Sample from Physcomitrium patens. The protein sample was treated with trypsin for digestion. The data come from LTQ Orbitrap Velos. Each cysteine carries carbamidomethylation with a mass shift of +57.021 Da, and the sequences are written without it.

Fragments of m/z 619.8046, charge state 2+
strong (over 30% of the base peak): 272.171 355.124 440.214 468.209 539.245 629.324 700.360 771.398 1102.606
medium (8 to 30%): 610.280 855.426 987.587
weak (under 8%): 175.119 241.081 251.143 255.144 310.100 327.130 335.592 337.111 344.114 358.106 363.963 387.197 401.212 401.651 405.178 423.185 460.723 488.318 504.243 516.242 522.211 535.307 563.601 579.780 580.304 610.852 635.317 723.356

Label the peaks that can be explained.
175.119 = y1, 241.081 = b2, 255.144 = y2-NH3, 272.171 = y2, 327.130 = a3, 337.111 = b3-H2O, 355.124 = b3, 387.197 = y3, 440.214 = a4, 468.209 = b4, 516.242 = y4, 539.245 = b5, 610.280 = b6, 629.324 = y5, 700.360 = y6, 771.398 = y7

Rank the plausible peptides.
[Gln->pyro-Glu]-QENLAALEDPR [near certain]